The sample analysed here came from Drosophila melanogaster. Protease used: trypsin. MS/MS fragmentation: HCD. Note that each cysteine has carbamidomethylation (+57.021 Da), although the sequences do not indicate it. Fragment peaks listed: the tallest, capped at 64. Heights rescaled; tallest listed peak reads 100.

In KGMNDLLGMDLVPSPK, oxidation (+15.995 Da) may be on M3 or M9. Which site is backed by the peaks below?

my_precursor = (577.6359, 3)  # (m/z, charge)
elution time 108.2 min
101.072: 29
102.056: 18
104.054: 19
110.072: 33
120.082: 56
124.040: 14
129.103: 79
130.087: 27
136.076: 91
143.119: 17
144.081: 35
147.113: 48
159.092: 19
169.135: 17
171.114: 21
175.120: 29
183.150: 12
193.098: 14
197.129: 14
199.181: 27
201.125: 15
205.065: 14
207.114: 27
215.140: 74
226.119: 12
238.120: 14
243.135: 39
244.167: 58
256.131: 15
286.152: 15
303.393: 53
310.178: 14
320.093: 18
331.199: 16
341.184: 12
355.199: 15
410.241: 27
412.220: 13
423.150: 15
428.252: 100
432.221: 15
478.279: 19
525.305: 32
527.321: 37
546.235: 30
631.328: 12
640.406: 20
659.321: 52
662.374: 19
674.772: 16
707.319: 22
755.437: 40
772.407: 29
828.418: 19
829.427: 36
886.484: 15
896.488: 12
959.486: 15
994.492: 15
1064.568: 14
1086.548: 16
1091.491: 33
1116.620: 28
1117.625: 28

It sits on M9: KGMNDLLGM[Oxidation]DLVPSPK. b5 at 546.235, b6 at 659.321 and b8 at 829.427: consistent with M9, not with M3.

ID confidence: high, 99%
Interpreted peaks: y4 (428.252) | y1-H2O (129.103) | y2 (244.167) | b6 (659.321) | y1 (147.113) | y7 (755.437) | y5 (527.321) | b8 (829.427) | b10 (1091.491) | b5 (546.235) | b7 (772.407) | y1-NH3 (130.087) | y4-H2O (410.241) | y6 (640.406) | immonium M (104.054) | GM[Oxidation]D internal (320.093) | y3 (331.199) | y9 (959.486) | a6 (631.328)